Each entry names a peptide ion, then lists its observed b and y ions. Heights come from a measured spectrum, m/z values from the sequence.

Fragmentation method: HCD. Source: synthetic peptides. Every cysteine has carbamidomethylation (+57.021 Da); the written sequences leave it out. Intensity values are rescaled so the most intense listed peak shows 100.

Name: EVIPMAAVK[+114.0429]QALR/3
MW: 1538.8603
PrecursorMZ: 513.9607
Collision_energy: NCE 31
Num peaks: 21
175.12 14 y1
229.12 17 b2
288.20 6 y2
342.20 2 b3
359.24 10 y3
365.22 6 y5++
414.76 5 y6++
439.26 2 b4
450.27 3 y7++
485.79 6 y8++
487.30 19 y4
551.31 7 y9++
591.32 4 b10++
599.84 100 y10++
656.38 13 y11++
712.37 4 b7
729.44 21 y5
828.51 13 y6
899.54 16 y7
970.58 26 y8
1101.62 8 y9

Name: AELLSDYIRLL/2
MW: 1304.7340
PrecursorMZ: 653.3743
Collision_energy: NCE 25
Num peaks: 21
132.10 1 y1
201.09 35 b2
245.19 5 y2
314.17 56 b3
401.29 14 y3
427.26 13 b4
496.79 2 y8++
514.29 4 b5
514.37 9 y4
531.28 8 b9++
553.33 9 y9++
587.83 2 b10++
629.31 2 b6
677.43 13 y5
792.46 22 y6
879.49 100 y7
905.46 2 b8
992.58 41 y8
1061.56 7 b9
1105.66 17 y9
1174.65 2 b10

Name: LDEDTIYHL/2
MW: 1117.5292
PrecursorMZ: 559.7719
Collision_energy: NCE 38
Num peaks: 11
229.12 31 b2
269.16 100 y2
358.16 2 b3
432.22 41 y3
545.31 5 y4
574.24 5 b5
646.36 11 y5
761.38 6 y6
890.43 6 y7
987.44 2 b8
1005.45 10 y8